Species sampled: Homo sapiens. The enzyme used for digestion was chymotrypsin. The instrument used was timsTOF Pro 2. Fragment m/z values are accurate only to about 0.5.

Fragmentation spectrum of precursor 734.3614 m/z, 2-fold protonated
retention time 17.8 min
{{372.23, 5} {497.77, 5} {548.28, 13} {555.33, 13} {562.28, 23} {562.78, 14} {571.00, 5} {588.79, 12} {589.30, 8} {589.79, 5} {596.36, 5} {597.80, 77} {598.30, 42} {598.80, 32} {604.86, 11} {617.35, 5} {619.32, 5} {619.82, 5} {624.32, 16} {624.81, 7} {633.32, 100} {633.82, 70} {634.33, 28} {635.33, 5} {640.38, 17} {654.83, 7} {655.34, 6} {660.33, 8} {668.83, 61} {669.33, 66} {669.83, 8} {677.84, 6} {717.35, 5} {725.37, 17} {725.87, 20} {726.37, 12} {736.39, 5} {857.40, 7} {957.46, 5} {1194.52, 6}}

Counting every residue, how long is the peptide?
It has 14 residues.

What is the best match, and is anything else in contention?
#1 EAHNRSLEGEAAAL, probability 99%

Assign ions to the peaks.
b9++ (497.77), b10++ (562.28), b11++ (597.80), b12++ (633.32), y7 (660.33), b13++ (668.83), prec-H2O++ (725.37), b11 (1194.52)

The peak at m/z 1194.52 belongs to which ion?
m/z 1194.52 represents b11, namely the first 11 residues (EAHNRSLEGEA), charge 1+.

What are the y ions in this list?
y7.